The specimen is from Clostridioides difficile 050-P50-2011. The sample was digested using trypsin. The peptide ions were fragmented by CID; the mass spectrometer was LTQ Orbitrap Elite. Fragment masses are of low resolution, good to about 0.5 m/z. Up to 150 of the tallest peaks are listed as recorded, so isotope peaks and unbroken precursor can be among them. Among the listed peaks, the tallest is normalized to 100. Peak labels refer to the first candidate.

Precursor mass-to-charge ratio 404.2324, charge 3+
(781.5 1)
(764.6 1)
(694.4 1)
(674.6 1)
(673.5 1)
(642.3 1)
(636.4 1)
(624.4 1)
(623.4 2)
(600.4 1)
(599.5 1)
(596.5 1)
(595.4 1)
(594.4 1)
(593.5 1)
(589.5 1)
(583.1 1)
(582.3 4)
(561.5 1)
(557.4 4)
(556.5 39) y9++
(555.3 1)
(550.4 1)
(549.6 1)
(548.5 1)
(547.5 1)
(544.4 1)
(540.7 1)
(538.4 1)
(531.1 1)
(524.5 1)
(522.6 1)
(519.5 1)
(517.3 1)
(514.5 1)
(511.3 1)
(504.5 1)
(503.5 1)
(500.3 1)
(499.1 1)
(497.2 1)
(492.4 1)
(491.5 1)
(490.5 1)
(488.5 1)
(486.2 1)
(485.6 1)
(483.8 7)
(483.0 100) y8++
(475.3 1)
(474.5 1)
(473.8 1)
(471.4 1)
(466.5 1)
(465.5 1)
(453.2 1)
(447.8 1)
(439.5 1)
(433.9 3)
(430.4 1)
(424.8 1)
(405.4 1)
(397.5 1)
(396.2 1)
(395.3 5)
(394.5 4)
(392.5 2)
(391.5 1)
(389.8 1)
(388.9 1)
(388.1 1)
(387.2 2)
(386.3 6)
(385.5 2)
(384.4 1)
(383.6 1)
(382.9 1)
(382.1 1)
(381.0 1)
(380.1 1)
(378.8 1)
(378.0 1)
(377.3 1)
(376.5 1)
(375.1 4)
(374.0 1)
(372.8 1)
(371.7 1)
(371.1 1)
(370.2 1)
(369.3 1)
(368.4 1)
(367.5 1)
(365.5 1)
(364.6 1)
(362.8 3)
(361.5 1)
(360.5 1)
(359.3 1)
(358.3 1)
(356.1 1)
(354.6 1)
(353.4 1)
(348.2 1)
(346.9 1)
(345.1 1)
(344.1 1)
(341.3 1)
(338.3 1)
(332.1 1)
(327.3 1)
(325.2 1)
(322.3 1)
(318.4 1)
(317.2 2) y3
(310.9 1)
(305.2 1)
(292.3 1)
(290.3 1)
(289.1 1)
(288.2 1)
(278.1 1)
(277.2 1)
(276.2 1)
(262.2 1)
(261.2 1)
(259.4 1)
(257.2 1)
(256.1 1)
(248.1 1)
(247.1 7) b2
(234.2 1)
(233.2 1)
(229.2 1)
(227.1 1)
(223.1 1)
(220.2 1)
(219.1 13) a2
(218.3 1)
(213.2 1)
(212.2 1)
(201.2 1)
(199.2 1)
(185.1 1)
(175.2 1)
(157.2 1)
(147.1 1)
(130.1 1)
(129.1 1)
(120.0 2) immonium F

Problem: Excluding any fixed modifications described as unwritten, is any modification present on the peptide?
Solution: No modifications to list.

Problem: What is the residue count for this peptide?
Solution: A total of 10 residues.

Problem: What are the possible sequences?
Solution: VFYKENIVAK
P(correct): 99%
Could also be: nothing close